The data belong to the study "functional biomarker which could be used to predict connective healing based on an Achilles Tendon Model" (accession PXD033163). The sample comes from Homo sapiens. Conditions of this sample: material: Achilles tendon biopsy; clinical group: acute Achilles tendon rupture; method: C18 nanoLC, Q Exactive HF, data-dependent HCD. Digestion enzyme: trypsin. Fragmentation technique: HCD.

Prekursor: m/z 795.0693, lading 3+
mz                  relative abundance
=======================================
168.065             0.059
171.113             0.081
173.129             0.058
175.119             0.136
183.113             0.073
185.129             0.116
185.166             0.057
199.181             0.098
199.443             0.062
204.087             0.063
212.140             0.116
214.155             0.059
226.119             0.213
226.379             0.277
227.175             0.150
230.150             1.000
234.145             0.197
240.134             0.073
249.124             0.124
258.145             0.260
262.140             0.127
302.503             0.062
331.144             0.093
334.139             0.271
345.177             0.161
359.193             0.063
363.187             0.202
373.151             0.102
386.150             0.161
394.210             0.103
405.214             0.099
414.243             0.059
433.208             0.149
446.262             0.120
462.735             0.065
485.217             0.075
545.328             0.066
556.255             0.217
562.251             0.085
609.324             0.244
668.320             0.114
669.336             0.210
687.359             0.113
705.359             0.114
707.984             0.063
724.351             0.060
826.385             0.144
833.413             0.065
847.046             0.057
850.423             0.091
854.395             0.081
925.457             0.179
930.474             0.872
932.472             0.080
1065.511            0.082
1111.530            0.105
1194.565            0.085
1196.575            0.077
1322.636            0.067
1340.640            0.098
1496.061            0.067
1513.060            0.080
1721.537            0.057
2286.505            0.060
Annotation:
171.11  int(VA)
185.13  int(AI)
226.12  int(PQ)
230.15  a_2
240.13  b_2-H2O
258.15  b_2
262.14  y_2
331.14  int(C(cam)VA)
359.19  b_3
386.15  int(PQC(cam))
446.26  y_4
485.22  int(PQC(cam)V)
545.33  y_5
556.26  int(PQC(cam)VA)
669.34  int(PQC(cam)VAI)
687.36  y_6-H2O
705.36  y_6
826.39  b_7
833.41  y_7
925.46  b_8
930.47  y_8
1111.53  b_9
1194.57  b_10-H2O
1322.64  b_11-H2O
1340.64  b_11
Assignment: (cam)-SITC(cam)IHGVWTQLPQC(cam)VAIDK
Probability: 0.70
Competing matches: n/a
Precursor neutral mass: 2382.186 Da